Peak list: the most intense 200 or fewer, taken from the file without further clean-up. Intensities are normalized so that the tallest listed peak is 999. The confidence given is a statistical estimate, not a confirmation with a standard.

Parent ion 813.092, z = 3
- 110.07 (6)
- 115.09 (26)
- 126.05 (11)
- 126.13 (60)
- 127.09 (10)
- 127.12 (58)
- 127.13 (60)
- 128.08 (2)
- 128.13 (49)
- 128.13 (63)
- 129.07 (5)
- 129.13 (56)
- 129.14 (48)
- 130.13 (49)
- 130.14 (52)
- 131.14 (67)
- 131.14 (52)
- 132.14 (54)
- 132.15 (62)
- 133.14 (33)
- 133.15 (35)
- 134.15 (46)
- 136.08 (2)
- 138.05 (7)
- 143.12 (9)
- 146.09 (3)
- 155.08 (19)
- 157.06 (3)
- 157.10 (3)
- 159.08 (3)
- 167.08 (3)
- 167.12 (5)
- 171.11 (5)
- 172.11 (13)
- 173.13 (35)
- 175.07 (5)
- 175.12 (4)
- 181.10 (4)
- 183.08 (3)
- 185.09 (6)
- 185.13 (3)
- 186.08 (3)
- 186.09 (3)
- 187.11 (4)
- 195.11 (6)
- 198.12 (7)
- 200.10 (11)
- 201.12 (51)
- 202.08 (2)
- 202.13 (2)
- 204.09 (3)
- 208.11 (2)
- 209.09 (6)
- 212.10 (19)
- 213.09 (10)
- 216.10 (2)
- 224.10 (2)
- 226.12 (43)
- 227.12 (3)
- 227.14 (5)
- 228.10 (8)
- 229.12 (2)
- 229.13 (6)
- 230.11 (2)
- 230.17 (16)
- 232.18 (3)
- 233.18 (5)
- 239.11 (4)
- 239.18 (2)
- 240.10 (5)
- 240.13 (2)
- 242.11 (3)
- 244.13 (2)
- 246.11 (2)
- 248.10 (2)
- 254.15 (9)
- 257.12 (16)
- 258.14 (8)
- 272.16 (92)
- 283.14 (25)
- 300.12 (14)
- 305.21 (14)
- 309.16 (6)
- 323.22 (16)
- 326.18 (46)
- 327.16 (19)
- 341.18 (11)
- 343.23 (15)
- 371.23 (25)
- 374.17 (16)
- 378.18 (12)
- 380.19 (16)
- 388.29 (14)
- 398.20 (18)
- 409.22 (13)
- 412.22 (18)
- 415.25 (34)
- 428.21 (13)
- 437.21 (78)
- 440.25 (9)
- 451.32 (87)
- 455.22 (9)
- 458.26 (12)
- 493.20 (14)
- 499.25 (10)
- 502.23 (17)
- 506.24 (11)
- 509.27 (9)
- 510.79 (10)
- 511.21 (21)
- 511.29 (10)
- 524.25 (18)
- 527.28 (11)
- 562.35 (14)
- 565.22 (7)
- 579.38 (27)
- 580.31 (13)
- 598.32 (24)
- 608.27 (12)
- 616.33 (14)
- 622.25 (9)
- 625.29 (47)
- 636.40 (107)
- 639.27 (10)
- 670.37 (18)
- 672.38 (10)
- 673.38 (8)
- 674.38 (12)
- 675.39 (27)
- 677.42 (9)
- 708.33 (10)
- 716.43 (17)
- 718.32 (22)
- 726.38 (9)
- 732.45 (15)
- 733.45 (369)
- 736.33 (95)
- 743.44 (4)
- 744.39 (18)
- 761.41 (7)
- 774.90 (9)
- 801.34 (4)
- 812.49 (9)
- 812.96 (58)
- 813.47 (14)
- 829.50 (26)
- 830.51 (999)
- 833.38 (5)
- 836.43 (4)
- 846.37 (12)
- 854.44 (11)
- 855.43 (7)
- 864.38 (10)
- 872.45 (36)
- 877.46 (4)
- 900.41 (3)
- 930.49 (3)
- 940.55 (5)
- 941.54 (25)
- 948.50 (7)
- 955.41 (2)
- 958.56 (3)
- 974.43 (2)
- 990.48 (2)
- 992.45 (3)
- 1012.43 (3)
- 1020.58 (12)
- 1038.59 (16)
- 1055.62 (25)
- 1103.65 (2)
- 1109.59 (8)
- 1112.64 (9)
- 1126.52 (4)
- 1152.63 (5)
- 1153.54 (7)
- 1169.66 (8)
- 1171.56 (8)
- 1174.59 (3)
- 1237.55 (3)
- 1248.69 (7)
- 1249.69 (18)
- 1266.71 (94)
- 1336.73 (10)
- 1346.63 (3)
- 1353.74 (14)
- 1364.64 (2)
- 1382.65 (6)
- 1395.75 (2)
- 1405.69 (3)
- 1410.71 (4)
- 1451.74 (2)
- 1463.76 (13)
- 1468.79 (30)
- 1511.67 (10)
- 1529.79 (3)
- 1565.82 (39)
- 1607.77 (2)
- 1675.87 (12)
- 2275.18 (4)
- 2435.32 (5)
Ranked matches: {"SLAVSSAQQPDSPGGPQPPGQK(tmtpro)": "confident, 99%"}
PTMs: a TMTpro tag on K22
Explained intensity: 77%
From protein: Intracellular hyaluronan-binding protein 4 (Habp4, A1L1K8)
Matched peaks: 126.13 (tag reporter), 127.09 (int(PG-CO)), 127.12 (tag reporter), 127.13 (tag reporter), 128.13 (tag reporter), 128.13 (tag reporter), 129.13 (tag reporter), 129.14 (tag reporter), 130.13 (tag reporter), 130.14 (tag reporter), 131.14 (tag reporter), 131.14 (tag reporter), 132.14 (tag reporter), 132.15 (tag reporter), 133.14 (tag reporter), 133.15 (tag reporter), 134.15 (tag reporter), 143.12 (int(AV-CO)), 155.08 (int(PG)), 157.06 (int(SS-H2O)), 157.10 (int(SP-CO)), 159.08 (int(SA)), 167.08 (int(SP-H2O)), 167.12 (int(PP-CO)), 171.11 (int(AV)), 172.11 (int(AQ-CO)), 173.13 (a2), 175.07 (int(SS)), 185.09 (int(SP)), 185.13 (int(LA)), 186.09 (int(GQ)), 187.11 (int(VS)), 195.11 (int(PP)), 198.12 (int(QP-CO)), 200.10 (int(AQ)), 201.12 (b2), 202.13 (b2 13C), 212.10 (int(PGG)), 213.09 (int(PD)), 224.10 (int(SPG-H2O)), 226.12 (int(QP)), 227.12 (int(QP) 13C), 228.10 (int(SSA-H2O)), 229.13 (int(QQ-CO)), 240.13 (int(AVS-H2O)), 242.11 (int(SPG)), 246.11 (int(SSA)), 254.15 (b3-H2O), 257.12 (int(QQ)), 258.14 (int(AVS)), 272.16 (b3), 283.14 (int(GPQ)), 300.12 (int(PDS)), 305.21 (whole tag), 309.16 (int(PGGP)), 343.23 (a4), 371.23 (b4), 374.17 (int(SSAQ)), 380.19 (int(GPQP)), 437.21 (int(PGGPQ)), 440.25 (b5-H2O), 451.32 (y1), 458.26 (b5), 511.21 (int(PDSPGG)), 527.28 (b6-H2O), 562.35 (y2-NH3), 579.38 (y2), 598.32 (b7-H2O), 616.33 (b7), 636.40 (y3), 716.43 (y4-NH3), 726.38 (b8-H2O), 733.45 (y4), 744.39 (b8), 774.90 (y13-NH3^2), 830.51 (y5), 854.44 (b9-H2O), 855.43 (b9-NH3), 872.45 (b9), 941.54 (y6-NH3), 958.56 (y6), 1038.59 (y7-NH3), 1055.62 (y7), 1112.64 (y8), 1152.63 (y9-NH3), 1153.54 (b12-H2O), 1169.66 (y9), 1171.56 (b12), 1249.69 (y10-NH3), 1266.71 (y10), 1336.73 (y11-NH3), 1353.74 (y11), 1364.64 (b15-H2O), 1382.65 (b15), 1451.74 (y12-NH3), 1565.82 (y13), 1607.77 (b17), 1675.87 (y14-H2O)

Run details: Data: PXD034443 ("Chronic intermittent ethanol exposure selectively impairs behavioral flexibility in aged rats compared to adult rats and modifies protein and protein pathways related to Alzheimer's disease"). The sample was obtained from Rattus norvegicus. The sample: material: hippocampus; time: young adult (8 weeks old at start); tmt mix: ethanol gavage and water gavage rats; fraction: 14. The enzyme used for digestion was trypsin. The spectra were recorded on Q Exactive HF.